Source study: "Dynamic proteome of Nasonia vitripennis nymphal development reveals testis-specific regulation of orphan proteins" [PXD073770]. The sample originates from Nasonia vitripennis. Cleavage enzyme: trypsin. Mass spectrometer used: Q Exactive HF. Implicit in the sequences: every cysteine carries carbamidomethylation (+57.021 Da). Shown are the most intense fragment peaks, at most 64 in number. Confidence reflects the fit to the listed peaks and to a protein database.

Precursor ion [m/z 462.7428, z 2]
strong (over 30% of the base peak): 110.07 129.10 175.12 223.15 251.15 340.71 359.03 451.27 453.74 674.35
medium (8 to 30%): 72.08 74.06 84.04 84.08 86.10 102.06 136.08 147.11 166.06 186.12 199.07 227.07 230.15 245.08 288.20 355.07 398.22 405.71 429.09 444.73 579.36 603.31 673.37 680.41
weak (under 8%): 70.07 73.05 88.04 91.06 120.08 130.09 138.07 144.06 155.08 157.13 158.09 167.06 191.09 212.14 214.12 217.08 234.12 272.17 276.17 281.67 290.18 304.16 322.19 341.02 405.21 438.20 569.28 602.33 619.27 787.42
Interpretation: EDTKYIR
How sure: high, 99%
Could also be: nothing close
Mods: none | Theoretical neutral mass: 923.4712 Da | Explained intensity: 48% | Bonds covered: 6 of 6 | Protein: Uncharacterized protein (A0A7M7IX93) | Position in protein: 152-158 | Taxon: Nasonia vitripennis | Observed mass: 923.471 Da | Order not fixed by the main ion series: none
Fragment ions: 74.06 = T immonium; 84.04 = E-H2O immonium; 84.08 = K-NH3 immonium; 86.10 = L/I immonium; 88.04 = D immonium; 102.06 = a1; 136.08 = Y immonium; 158.09 = y1-NH3; 175.12 = y1; 212.14 = int. TK-H2O; 217.08 = a2; 227.07 = b2-H2O; 230.15 = int. TK; 245.08 = b2; 281.67 = y4-NH3²⁺; 288.20 = y2; 290.18 = y4²⁺; 340.71 = y5²⁺; 398.22 = y6²⁺; 451.27 = y3; 453.74 = precursor-H2O²⁺; 579.36 = y4; 619.27 = b5-H2O; 680.41 = y5